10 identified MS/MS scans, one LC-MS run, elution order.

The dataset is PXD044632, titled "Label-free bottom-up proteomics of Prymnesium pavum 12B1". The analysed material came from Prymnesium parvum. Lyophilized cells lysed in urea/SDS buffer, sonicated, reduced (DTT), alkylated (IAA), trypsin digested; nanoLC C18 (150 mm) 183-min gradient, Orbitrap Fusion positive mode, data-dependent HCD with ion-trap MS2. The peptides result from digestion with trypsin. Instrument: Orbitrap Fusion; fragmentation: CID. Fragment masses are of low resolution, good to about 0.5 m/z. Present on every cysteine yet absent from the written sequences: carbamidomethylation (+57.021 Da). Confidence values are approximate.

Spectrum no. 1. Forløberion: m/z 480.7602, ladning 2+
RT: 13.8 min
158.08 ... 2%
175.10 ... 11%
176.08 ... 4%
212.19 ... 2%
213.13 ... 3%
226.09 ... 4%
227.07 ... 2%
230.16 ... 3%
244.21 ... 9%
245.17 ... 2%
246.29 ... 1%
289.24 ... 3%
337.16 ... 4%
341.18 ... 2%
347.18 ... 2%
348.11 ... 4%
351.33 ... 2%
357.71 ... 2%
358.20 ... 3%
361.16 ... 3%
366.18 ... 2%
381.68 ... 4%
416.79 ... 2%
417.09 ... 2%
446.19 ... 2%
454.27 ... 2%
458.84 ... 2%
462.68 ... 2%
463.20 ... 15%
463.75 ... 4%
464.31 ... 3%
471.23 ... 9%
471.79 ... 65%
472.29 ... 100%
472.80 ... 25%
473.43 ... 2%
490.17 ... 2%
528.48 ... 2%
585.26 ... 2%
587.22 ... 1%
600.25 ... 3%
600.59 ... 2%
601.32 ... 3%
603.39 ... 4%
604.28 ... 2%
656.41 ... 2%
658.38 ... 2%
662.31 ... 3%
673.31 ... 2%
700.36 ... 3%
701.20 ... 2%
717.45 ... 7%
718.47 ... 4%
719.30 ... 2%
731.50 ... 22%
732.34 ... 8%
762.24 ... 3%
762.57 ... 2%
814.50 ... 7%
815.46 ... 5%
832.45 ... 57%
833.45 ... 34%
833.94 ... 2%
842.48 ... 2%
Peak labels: 244.21: y2, 358.20: y3, 471.23: y4, 731.50: y6, 832.45: y7, 416.79: y7++, 230.16: b2, 361.16: b3, 490.17: b4, 603.39: b5, 717.45: b6, 213.13: b2-NH3, 700.36: b6-NH3, 471.79: parent-H2O++, 604.28: b5 M+1, 701.20: b6-NH3 M+1, 718.47: b6 M+1, 732.34: y6 M+1, 833.45: y7 M+1
Best hit: KTMEINPK, 99%
Calculated monoisotopic mass: 959.5110 Da | Cleavages seen: 6 of 7

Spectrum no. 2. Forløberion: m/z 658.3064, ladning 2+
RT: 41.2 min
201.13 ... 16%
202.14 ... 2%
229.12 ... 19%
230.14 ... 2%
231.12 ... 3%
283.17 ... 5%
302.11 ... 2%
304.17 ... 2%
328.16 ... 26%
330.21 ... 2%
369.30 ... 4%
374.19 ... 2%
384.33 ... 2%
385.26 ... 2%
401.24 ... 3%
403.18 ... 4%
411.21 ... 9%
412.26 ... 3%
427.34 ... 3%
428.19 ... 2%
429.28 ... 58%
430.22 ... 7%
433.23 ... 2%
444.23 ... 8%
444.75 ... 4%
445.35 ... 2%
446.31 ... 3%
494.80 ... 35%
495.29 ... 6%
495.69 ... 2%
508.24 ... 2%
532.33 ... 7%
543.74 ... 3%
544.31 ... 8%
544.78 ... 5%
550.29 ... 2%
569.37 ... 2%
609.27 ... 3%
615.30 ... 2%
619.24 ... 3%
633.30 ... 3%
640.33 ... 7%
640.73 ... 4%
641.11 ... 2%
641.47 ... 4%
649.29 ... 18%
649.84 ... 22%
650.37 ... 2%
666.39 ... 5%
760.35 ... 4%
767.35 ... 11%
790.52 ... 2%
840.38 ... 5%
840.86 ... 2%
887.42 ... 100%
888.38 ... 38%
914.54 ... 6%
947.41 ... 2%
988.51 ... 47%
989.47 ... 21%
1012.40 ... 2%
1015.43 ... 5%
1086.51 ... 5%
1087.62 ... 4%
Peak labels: 304.17: y2, 433.23: y3, 619.24: y5, 887.42: y8, 444.23: y8++, 988.51: y9, 494.80: y9++, 229.12: b2, 328.16: b3, 429.28: b4, 1012.40: b10, 411.21: b4-H2O, 508.24: b5-H2O, 201.13: a2, 401.24: a4, 544.31: y4-H2O or y10++, 649.29: parent-H2O++, 430.22: b4 M+1, 888.38: y8 M+1, 989.47: y9 M+1
Best hit: DLVTPGNGEEER, 99%
Calculated monoisotopic mass: 1314.6052 Da | Cleavages seen: 6 of 11 | Source protein: Fimbrin (AB1Y20_003342, A0AB34JAL3) | Species: Prymnesium parvum

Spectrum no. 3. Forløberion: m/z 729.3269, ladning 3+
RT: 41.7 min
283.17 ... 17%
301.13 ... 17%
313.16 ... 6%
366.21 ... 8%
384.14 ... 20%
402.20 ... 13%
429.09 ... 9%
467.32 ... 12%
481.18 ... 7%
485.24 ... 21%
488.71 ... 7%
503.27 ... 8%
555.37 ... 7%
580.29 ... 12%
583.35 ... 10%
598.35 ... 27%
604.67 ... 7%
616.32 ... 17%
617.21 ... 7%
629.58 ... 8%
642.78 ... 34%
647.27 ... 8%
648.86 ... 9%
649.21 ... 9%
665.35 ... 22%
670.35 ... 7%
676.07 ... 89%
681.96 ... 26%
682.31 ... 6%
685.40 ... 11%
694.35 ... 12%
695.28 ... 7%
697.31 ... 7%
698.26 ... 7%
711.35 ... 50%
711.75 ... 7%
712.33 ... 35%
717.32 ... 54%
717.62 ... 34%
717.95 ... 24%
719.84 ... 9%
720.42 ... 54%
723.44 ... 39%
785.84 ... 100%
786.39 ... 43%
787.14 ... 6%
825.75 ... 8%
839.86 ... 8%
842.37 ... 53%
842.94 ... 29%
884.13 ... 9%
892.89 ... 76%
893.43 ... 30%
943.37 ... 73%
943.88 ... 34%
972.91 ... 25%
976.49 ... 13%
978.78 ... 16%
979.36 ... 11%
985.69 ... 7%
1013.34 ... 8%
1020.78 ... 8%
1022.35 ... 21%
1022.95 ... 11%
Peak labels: 976.49: y10, 488.71: y10++, 642.78: y13++, 429.09: y13+++, 467.32: y14+++, 785.84: y16++, 842.37: y17++, 892.89: y18++, 943.37: y19++, 629.58: y19+++, 978.78: y20++, 1022.35: y21++, 301.13: b4, 402.20: b5, 503.27: b6, 616.32: b7, 711.75: b15++, 1020.78: b22++, 283.17: b4-H2O, 384.14: b5-H2O, 485.24: b6-H2O, 598.35: b7-H2O, 723.44: parent-H2O+++, 617.21: b7 M+1
Best hit: AASATTINGDGNHPDAAASAMDK, 99%
Calculated monoisotopic mass: 2184.9706 Da | Cleavages seen: 11 of 22 | Source protein: cGMP-dependent protein kinase (AB1Y20_006698, A0AB34J133) | Species: Prymnesium parvum

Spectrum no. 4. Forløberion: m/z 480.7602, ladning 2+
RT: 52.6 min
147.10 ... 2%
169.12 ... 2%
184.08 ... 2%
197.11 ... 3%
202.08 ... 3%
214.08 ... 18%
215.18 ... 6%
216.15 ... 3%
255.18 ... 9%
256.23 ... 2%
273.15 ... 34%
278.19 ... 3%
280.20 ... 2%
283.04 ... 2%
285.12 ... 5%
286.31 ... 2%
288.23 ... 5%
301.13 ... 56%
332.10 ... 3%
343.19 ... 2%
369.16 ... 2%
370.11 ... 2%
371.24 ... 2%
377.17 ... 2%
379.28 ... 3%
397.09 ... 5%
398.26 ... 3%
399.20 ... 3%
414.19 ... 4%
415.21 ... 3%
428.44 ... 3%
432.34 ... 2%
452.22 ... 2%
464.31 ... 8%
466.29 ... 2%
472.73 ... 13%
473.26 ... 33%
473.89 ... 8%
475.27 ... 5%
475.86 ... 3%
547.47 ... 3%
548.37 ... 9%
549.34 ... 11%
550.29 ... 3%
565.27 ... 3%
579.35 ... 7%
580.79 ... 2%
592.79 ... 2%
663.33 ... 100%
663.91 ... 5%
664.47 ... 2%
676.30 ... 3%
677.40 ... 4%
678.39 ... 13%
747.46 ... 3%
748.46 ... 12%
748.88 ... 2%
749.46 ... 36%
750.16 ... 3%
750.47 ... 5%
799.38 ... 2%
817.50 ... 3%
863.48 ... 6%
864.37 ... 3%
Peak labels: 147.10: y1, 278.19: y2, 377.17: y3, 676.30: y6, 747.46: y7, 214.08: b2, 285.12: b3, 414.19: b4, 473.26: y4-NH3, 197.11: b2-NH3, 397.09: b4-NH3, 472.73: parent-NH3++
Best hit: VNAEGLVMK, 90%
Calculated monoisotopic mass: 959.5110 Da | Cleavages seen: 6 of 8 | Source protein: Uncharacterized protein (AB1Y20_001221, A0AB34KBX8) | Species: Prymnesium parvum

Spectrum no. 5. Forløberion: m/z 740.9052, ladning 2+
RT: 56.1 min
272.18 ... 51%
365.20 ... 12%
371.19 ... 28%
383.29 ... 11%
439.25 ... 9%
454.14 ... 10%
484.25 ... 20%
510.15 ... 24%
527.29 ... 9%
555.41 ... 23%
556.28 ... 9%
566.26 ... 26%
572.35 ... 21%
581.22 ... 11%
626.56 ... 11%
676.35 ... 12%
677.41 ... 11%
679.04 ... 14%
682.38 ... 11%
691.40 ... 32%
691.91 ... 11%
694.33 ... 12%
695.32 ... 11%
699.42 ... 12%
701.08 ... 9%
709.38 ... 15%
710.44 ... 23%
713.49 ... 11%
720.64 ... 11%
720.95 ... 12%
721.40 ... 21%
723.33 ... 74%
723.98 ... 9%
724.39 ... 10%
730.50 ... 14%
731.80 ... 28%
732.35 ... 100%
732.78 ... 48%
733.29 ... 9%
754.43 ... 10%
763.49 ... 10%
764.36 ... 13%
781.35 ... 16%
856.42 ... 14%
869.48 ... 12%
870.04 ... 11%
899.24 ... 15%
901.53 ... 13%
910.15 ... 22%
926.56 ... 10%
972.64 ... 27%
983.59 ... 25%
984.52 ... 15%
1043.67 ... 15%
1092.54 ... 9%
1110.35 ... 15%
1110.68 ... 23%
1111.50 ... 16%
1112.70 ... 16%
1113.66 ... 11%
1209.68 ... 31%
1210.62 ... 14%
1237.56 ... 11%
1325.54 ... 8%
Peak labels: 272.18: y2, 371.19: y3, 484.25: y4, 555.41: y5, 626.56: y6, 754.43: y7, 983.59: y9, 691.40: y13++, 926.56: b9, 1110.68: b11, 1209.68: b12, 581.22: b6-H2O, 709.38: b7-H2O, 710.44: b7-NH3, 1092.54: b11-H2O, 699.42: a7, 732.35: parent-H2O++, 732.78: parent-NH3++, 556.28: y5 M+1, 984.52: y9 M+1, 1111.50: b11 M+1, 1210.62: b12 M+1
Best hit: VPTAETQQAALVPR, 99%
Calculated monoisotopic mass: 1479.8045 Da | Cleavages seen: 8 of 13 | Source protein: Bile salt export pump (AB1Y20_014058, A0AB34II86) | Species: Prymnesium parvum

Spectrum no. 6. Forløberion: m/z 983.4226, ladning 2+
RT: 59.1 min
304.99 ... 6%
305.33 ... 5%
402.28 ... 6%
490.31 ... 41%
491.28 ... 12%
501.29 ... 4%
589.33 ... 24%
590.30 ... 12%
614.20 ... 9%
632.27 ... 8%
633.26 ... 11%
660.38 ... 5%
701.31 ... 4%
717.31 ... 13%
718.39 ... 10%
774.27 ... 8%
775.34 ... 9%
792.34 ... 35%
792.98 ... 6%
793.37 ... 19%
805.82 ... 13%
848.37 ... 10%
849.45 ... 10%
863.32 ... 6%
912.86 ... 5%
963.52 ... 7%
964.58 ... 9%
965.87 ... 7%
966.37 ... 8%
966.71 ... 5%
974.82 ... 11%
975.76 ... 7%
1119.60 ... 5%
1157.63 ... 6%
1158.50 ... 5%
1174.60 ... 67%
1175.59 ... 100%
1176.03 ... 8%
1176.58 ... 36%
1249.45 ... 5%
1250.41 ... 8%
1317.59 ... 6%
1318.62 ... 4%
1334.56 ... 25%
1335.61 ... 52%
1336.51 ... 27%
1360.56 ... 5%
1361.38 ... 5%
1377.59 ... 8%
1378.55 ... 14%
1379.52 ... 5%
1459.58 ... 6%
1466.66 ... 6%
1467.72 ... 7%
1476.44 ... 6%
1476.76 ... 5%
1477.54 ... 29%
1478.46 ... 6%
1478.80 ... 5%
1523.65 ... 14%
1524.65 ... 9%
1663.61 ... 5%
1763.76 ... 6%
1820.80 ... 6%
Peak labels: 305.33: y3, 490.31: y5, 589.33: y6, 717.31: y7, 848.37: y8, 963.52: y9, 1174.60: y11, 1334.56: y12, 805.82: y15++, 501.29: b6, 632.27: b7, 792.34: b8, 1249.45: b12, 1377.59: b13, 1476.44: b14, 1157.63: y11-NH3, 1317.59: y12-NH3, 614.20: b7-H2O, 774.27: b8-H2O, 1360.56: b13-NH3, 1459.58: b14-NH3, 491.28: y5 M+1, 590.30: y6 M+1, 1318.62: y12-NH3 M+1
Best hit: AAVDSGMCPNDMQVGQTGK, 99%
Calculated monoisotopic mass: 1964.8390 Da | Cleavages seen: 10 of 18 | Source protein: Electron transfer flavoprotein subunit alpha (AB1Y20_009893, A0AB34K792) | Species: Prymnesium parvum

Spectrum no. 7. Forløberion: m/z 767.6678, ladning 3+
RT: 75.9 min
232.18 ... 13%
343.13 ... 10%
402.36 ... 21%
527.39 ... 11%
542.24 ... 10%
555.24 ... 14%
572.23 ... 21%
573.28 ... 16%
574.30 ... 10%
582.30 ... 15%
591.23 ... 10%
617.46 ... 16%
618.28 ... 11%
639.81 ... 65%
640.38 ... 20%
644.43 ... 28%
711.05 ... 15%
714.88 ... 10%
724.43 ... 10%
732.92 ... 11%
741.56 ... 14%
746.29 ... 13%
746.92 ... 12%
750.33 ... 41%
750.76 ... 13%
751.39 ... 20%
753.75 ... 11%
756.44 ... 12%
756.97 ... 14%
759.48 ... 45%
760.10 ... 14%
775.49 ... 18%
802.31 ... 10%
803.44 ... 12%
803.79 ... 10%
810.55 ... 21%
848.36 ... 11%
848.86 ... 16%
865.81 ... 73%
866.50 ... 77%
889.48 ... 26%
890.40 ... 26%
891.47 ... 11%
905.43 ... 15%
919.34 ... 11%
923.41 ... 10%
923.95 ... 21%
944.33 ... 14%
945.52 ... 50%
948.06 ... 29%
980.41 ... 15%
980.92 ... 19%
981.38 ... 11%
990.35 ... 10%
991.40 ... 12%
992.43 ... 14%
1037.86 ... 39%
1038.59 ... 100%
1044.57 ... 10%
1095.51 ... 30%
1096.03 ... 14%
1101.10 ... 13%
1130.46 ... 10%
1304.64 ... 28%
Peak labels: 542.24: y4, 802.31: y6, 889.48: y7, 865.81: y15++, 980.41: y17++, 1037.86: y18++, 343.13: b3, 572.23: b5, 750.33: b14++, 555.24: b5-NH3, 866.50: b8-H2O, 741.56: b14-H2O++
Best hit: LNDNDPTNDGKDLSEMYMTK, 90%
Calculated monoisotopic mass: 2299.9937 Da | Cleavages seen: 6 of 19 | Source protein: Calmodulin (AB1Y20_019248, A0AB34JUG6) | Species: Prymnesium parvum

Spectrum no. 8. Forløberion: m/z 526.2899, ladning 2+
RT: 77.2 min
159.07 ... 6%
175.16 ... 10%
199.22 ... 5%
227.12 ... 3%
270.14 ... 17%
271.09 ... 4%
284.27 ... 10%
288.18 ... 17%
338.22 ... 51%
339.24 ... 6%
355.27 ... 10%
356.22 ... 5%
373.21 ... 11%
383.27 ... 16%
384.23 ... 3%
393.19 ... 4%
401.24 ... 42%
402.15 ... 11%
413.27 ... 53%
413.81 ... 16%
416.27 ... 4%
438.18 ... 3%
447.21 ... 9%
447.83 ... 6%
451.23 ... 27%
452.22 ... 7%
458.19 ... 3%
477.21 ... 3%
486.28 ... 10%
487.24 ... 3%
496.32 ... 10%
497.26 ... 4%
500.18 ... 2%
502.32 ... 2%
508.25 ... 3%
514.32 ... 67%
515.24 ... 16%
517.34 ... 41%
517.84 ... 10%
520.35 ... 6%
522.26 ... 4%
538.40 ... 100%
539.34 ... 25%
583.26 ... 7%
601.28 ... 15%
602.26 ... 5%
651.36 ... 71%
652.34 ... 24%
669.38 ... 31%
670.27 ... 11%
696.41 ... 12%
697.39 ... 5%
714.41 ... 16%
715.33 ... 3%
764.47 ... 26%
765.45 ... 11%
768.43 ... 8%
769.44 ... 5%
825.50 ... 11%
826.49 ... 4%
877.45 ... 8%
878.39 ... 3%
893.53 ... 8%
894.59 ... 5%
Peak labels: 175.16: y1, 338.22: y2, 451.23: y3, 538.40: y4, 651.36: y5, 764.47: y6, 893.53: y7, 447.21: y7++, 159.07: b2, 288.18: b3, 401.24: b4, 514.32: b5, 601.28: b6, 714.41: b7, 877.45: b8, 520.35: y4-H2O, 270.14: b3-H2O, 496.32: b5-H2O, 583.26: b6-H2O, 696.41: b7-H2O, 373.21: a4, 486.28: a5, 517.34: parent-H2O++, 402.15: b4 M+1, 452.22: y3 M+1, 497.26: b5-H2O M+1, 515.24: b5 M+1, 539.34: y4 M+1, 602.26: b6 M+1, 652.34: y5 M+1, 697.39: b7-H2O M+1, 715.33: b7 M+1, 765.45: y6 M+1, 878.39: b8 M+1, 894.59: y7 M+1
Best hit: ASEILSLYR, 99%
Calculated monoisotopic mass: 1050.5710 Da | Cleavages seen: 7 of 8 | Source protein: Uncharacterized protein (AB1Y20_003908, A0AB34J558) | Species: Prymnesium parvum

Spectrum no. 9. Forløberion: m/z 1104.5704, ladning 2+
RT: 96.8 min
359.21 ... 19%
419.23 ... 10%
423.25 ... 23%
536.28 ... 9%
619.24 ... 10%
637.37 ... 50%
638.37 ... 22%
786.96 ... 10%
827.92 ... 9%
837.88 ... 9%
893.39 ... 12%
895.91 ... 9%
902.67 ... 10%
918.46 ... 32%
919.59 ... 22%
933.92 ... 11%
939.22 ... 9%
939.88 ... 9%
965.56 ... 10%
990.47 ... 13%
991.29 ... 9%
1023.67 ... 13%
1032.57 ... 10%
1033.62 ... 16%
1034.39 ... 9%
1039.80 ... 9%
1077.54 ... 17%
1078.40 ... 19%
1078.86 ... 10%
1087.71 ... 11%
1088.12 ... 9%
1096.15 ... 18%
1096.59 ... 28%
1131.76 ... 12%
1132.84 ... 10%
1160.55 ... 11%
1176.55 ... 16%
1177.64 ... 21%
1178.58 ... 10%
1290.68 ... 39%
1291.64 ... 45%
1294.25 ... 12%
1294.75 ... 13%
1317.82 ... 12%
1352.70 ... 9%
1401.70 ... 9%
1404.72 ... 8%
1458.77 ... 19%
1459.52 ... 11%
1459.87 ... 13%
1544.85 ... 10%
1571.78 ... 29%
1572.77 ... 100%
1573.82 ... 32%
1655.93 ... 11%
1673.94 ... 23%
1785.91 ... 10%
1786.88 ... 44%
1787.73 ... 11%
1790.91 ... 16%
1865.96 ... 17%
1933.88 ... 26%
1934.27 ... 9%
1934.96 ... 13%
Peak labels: 423.25: y3, 536.28: y4, 637.37: y5, 918.46: y8, 1032.57: y9, 1131.76: y10, 419.23: b3, 1077.54: b9, 1176.55: b10, 1290.68: b11, 1458.77: b13, 1571.78: b14, 1785.91: b16, 1655.93: b15-NH3, 638.37: y5 M+1, 919.59: y8 M+1, 1132.84: y10 M+1
Best hit: YVRPGNNFEVNPAITLFEK, 90%
Calculated monoisotopic mass: 2207.1375 Da | Cleavages seen: 8 of 18 | Source protein: Glutathione peroxidase (AB1Y20_021876, A0AB34JJK8) | Species: Prymnesium parvum

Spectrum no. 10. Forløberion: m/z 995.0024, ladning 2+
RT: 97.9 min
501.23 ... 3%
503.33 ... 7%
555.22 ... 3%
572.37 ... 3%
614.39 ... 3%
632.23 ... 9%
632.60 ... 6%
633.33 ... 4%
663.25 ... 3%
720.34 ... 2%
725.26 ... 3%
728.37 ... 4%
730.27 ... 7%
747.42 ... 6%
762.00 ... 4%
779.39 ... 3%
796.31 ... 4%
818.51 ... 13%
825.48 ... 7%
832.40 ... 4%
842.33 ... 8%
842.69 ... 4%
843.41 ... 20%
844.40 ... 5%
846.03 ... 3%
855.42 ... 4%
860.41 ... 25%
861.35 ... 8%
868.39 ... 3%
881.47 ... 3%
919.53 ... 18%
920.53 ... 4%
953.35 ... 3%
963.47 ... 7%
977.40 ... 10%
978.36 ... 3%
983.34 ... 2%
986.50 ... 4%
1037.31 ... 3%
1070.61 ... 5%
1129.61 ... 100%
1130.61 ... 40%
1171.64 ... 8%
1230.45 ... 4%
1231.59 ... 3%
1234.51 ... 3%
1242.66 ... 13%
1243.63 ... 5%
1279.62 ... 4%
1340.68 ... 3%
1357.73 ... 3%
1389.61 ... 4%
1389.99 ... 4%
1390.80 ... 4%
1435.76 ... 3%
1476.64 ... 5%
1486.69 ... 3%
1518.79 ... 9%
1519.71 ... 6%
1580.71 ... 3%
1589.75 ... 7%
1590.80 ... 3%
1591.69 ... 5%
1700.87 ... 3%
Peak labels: 503.33: y4, 632.23: y5, 818.51: y6, 919.53: y7, 1129.61: y9, 1242.66: y10, 1518.79: y12, 1589.75: y13, 846.03: y14++, 881.47: y15++, 747.42: b7, 860.41: b8, 1070.61: b10, 1171.64: b11, 1357.73: b12, 1486.69: b13, 1700.87: b15, 614.39: y5-H2O, 730.27: b7-NH3, 842.33: b8-H2O, 843.41: b8-NH3, 1340.68: b12-NH3, 572.37: a6, 844.40: b8-NH3 M+1, 861.35: b8 M+1, 920.53: y7 M+1, 1130.61: y9 M+1, 1243.63: y10 M+1, 1519.71: y12 M+1, 1590.80: y13 M+1
Best hit: LNATAEM(ox)IPITWETINR, 99%
Calculated monoisotopic mass: 1988.0037 Da | Cleavages seen: 11 of 16 | Source protein: Glycine cleavage system P protein (AB1Y20_017002, A0AB34I7M3) | Species: Prymnesium parvum